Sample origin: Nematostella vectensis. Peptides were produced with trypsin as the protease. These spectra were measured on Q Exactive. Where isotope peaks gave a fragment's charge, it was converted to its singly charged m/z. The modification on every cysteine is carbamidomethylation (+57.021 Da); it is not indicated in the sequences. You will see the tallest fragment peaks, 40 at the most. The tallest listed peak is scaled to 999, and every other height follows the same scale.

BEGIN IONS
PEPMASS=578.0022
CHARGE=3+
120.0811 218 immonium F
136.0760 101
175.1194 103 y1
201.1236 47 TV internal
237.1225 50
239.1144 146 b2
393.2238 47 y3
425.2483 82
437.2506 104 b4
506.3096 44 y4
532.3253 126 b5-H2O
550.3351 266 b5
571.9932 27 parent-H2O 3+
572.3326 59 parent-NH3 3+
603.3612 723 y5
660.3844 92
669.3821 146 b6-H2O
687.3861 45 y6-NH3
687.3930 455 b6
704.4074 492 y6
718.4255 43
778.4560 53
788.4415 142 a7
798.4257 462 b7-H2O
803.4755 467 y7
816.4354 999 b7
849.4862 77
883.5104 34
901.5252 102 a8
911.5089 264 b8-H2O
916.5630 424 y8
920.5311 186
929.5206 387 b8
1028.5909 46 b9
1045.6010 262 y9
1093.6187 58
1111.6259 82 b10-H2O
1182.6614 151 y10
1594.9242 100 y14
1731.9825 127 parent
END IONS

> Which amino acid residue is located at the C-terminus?
Residue: arginine (R).

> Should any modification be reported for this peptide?
Nope.

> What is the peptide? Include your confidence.
HTVVLHELVTPIFAR [0.99]

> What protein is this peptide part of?
Uncharacterized protein (NEMVEDRAFT_v1g247592, A7SV43), residues 605 to 619.

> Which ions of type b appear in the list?
b2, b4, b5, b6, b7, b8 and b9.

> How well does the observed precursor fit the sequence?
+0.9 ppm, based on a calculated m/z of 578.0017.